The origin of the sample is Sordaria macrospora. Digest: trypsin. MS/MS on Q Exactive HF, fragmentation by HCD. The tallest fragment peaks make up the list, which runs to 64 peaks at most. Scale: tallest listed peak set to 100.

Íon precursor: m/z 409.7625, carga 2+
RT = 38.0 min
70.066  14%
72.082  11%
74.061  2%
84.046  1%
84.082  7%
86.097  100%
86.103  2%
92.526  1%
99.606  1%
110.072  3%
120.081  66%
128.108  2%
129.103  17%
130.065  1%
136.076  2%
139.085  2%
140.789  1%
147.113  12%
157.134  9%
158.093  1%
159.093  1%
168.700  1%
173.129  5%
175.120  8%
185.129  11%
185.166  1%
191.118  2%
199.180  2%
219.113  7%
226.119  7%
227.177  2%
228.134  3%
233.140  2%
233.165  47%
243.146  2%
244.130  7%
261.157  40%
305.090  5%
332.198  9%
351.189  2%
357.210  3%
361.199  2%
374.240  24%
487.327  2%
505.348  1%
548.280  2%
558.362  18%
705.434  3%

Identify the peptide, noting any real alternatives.
  LFAILNK: very strong

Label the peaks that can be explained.
84.082: immonium K-NH3, 86.097: immonium L/I, 120.081: immonium F, 129.103: y1-H2O, 147.113: y1, 157.134: int. AI-CO, 185.129: int. AI, 191.118: int. FA-CO, 199.180: int. IL-CO, 219.113: int. FA, 227.177: int. IL, 228.134: int. LN, 233.165: a2, 243.146: b2-H2O, 244.130: y2-NH3, 261.157: b2, 332.198: b3, 357.210: y3-NH3, 374.240: y3, 487.327: y4, 558.362: b5, 705.434: y6

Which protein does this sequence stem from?
Aspartokinase (SMACR_04468, A0A8S8ZZG5), residues 401 to 407.

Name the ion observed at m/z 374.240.
The peak at m/z 374.240 is assigned to y3, which represents the last 3 residues (LNK), charge 1+.

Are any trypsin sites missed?
No site was missed.